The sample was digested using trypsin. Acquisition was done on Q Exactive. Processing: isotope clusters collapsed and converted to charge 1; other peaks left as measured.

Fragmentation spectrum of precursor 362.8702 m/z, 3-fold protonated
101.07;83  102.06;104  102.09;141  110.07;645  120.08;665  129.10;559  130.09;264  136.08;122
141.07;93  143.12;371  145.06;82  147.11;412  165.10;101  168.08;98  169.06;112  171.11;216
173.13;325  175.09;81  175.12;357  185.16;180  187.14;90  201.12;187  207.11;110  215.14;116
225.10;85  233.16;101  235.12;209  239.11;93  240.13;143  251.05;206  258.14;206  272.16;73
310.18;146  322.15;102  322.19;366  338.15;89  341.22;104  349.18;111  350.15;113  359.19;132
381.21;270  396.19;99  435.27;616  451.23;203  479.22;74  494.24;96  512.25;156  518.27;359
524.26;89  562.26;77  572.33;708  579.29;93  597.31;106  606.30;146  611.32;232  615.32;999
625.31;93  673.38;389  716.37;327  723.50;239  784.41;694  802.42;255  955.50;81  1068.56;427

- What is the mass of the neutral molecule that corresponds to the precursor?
  1085.589 Da, where the mass equals 3 times (m/z − 1.00728).

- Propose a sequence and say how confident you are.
  LSGLTPHSFK
Conf.: 99%

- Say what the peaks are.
  imm. H 110.07
imm. F 120.08
y(1)-H2O+ 129.10
y(1)-NH3+ 130.09
y(1)+ 147.11
a(2)+ 173.13
b(2)+ 201.12
b(3)-H2O+ 240.13
b(3)+ 258.14
int GLT 272.16
int PHS 322.15
int SGLT 359.19
y(3)+ 381.21
y(4)+ 518.27
y(5)-H2O+ 597.31
y(5)+ 615.32
y(6)+ 716.37
y(9)-H2O+ 955.50

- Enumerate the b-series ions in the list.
  b2 and b3.

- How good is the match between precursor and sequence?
  The deviation from the calculated m/z of 362.8696 is +1.7 ppm.